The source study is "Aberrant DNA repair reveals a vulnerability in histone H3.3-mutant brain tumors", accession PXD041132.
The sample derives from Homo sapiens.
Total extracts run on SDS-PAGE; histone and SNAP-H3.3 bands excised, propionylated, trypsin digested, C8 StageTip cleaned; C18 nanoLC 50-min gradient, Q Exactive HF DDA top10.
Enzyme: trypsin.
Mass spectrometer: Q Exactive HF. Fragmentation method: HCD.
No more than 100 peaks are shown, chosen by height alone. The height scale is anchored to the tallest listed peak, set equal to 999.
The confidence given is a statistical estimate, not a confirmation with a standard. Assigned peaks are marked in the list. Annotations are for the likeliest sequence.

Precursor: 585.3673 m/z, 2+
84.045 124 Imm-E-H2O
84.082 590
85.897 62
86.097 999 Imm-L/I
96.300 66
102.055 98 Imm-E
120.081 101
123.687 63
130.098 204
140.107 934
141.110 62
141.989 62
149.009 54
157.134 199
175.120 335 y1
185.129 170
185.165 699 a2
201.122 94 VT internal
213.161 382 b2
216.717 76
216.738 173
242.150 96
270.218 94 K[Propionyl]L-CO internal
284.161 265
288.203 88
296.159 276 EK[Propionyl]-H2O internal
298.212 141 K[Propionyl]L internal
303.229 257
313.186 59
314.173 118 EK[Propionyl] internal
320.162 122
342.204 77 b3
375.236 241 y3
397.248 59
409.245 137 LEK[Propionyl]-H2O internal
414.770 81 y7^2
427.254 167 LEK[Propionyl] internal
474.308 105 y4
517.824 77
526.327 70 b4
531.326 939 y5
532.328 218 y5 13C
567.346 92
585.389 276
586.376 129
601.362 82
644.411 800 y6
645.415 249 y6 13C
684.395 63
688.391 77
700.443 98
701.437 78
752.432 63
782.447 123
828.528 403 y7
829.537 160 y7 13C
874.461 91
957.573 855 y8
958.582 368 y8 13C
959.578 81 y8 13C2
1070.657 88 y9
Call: VLEK[Propionyl]LGVTVR
Conf.: 90%
Modifications: propionylation on K4
Formula: C53H96N14O15
Precursor mass error: +1.8 ppm
Bonds covered: 8 of 9
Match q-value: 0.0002
Protein match: Actin-related protein 2 (ACTR2, P61160)
Location: 385-394
Protein's organism: Homo sapiens
Neutral mass: 1168.720 Da
Order not shown by the fragments: T8-V9